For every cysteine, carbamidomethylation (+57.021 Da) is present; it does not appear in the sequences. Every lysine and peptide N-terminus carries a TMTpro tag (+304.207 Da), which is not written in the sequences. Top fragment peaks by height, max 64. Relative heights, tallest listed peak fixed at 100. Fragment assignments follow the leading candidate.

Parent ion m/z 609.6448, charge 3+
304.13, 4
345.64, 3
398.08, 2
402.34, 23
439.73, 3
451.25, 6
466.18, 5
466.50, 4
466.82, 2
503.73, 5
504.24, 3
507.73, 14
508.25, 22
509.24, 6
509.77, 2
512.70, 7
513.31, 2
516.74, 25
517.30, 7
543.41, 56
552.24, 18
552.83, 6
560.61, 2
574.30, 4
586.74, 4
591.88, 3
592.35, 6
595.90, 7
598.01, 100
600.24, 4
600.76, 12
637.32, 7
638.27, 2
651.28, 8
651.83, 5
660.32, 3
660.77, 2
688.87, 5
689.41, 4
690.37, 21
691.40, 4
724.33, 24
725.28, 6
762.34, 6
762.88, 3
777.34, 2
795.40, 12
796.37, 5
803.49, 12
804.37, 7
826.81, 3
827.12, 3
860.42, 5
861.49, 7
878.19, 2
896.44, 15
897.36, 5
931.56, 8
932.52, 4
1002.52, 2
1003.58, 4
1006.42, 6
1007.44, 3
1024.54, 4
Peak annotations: 304.13 [y2] | 451.25 [y3] | 508.25 [y4] | 637.32 [y5] | 724.33 [y6] | 795.40 [y7] | 896.44 [y8] | 1024.54 [y9] | 690.37 [b4] | 803.49 [b5] | 402.34 [b5++] | 931.56 [b6] | 516.74 [b7++] | 552.24 [b8++] | 660.32 [b10++] | 688.87 [b11++] | 507.73 [b7-H2O++] | 543.41 [b8-H2O++] | 651.28 [b10-H2O++] | 509.24 [y4 13C] | 638.27 [y5 13C] | 691.40 [b4 13C] | 725.28 [y6 13C] | 796.37 [y7 13C] | 804.37 [b5 13C] | 897.36 [y8 13C] | 932.52 [b6 13C]
Suggested sequence: AADQLQTASEGFER (prob. 99%)
Molecular formula: C71[13C]7H124N20[15N]2O28
Share of listed intensity explained: 57%
Organism: Streptomyces formicae
Precursor neutral mass: 1825.913 Da

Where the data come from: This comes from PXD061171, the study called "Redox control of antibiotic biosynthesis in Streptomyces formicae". Sample origin: Streptomyces formicae. Sample conditions: material: whole-cell biomass; medium: SFM agar; time: 5 days growth. Digestion of the proteins employed trypsin. The instrument was Orbitrap Eclipse, and the fragmentation method was CID. Low-resolution MS/MS; allow 0.5 m/z on fragment masses.